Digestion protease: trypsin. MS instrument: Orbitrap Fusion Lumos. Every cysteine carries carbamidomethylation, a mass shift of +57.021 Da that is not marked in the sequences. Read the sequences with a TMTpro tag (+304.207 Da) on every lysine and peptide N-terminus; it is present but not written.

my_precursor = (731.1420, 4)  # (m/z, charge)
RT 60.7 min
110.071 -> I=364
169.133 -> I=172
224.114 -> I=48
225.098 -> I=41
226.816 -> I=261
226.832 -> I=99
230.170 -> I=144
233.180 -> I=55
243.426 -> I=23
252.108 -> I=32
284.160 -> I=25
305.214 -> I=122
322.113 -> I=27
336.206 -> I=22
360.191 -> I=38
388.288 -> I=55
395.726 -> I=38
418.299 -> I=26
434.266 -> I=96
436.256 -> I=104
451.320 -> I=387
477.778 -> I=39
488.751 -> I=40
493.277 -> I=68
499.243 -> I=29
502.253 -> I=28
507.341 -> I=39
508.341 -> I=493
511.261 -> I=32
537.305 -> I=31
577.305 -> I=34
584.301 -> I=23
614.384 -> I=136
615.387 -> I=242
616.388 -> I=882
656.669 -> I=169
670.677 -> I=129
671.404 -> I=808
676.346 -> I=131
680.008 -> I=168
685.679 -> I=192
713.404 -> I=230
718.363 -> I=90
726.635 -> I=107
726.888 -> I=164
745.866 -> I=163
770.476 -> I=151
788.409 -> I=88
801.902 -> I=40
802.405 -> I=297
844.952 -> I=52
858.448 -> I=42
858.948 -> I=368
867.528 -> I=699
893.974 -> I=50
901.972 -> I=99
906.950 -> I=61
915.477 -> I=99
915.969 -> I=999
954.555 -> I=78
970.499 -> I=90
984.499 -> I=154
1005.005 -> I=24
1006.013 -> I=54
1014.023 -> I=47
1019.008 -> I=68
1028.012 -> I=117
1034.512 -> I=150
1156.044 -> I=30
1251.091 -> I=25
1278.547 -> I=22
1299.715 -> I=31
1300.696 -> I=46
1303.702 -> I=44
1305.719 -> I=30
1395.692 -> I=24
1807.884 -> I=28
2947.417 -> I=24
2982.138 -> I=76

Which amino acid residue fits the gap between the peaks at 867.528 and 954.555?
Spacing 87.027 -> serine (S), residue mass 87.032.

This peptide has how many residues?
Number of residues: 21.

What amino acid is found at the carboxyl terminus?
It is lysine (K).

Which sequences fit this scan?
MGPVTEDERNGLINHSPVYGK [99%]

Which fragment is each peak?
451.32 is y1, 508.34 is y2, 671.40 is y3, 336.21 is y3 2+, 770.48 is y4, 867.53 is y5, 434.27 is y5 2+, 954.56 is y6, 477.78 is y6 2+, 436.26 is b1, 493.28 is b2, 1034.51 is b7, 745.87 is b11 2+, 802.41 is b12 2+, 858.95 is b13 2+, 915.97 is b14 2+, 984.50 is b15 2+, 656.67 is b15 3+, 1028.01 is b16 2+, 685.68 is b16 3+, 537.31 is y7-H2O 2+, 1019.01 is b16-H2O 2+, 726.64 is parent-H2O 4+, 726.89 is parent-NH3 4+, 224.11 is internal-NH-CO, 225.10 is internal-HS, 252.11 is internal-NH, 284.16 is internal-SPV, 360.19 is internal-PVY, 110.07 is H immonium, 305.21 is cleaved tag

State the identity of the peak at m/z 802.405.
The peak at m/z 802.405 belongs to b12 2+, i.e. the first 12 residues (MGPVTEDERNGL), charge 2+.

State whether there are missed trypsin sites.
1, namely after R9.

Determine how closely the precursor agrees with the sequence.
+0.9 ppm, based on a calculated m/z of 731.1413.

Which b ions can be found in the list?
b1, b2, b7, b11, b12, b13, b14, b15 and b16.